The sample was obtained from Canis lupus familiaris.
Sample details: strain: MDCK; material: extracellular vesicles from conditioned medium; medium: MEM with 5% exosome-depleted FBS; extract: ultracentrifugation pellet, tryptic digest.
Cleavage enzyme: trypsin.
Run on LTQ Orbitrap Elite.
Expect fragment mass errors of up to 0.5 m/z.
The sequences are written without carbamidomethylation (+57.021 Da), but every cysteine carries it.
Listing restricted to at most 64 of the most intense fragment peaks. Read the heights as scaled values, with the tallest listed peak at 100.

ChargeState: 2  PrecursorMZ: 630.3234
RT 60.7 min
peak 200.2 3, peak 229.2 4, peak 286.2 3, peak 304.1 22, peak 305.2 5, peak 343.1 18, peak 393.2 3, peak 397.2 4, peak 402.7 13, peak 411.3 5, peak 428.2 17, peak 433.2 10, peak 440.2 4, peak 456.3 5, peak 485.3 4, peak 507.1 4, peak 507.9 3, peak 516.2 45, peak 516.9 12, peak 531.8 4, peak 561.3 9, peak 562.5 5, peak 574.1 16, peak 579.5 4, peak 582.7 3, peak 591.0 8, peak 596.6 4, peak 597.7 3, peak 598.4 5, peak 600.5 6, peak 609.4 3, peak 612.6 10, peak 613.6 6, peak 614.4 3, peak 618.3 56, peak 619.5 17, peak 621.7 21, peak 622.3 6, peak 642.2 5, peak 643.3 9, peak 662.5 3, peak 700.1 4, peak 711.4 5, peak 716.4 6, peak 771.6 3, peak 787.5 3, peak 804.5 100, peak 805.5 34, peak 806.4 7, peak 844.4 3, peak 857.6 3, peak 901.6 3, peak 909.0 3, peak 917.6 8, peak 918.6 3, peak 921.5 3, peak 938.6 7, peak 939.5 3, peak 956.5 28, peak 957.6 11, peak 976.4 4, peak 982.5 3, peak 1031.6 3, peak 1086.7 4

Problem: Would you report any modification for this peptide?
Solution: Nope.

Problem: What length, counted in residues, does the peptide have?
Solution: 10 residues.

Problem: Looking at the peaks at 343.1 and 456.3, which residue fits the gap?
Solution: A gap of 113.2 fits leucine or isoleucine (L/I), residue mass 113.1.

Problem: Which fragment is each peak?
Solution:
| m/z | ion |
|---|---|
| 804.5 | y6 |
| 618.3 | y5 |
| 516.2 | y8++ |
| 805.5 | y6 isotope |
| 956.5 | b8 |
| 304.1 | y2 |
| 343.1 | b3 |
| 619.5 | y5 isotope |
| 428.2 | a4 |
| 574.1 | y9++ |
| 402.7 | y6++ |
| 957.6 | b8 isotope |
| 433.2 | y3 |
| 561.3 | y4 |
| 917.6 | y7 |
| 456.3 | b4 |
| 229.2 | b2 |
| 286.2 | y2-H2O |
| 918.6 | y7 isotope |
| 1031.6 | y8 |

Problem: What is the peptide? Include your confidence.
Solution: LDNIWGKEER
Assignment confidence: high, 99%

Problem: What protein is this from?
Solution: Galectin-3 (LGALS3, P38486), residues 223 to 232; it is shared, with other genes numbering 2.

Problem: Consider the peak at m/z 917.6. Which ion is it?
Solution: At m/z 917.6: y7, corresponding to the last 7 residues (IWGKEER), charge 1+.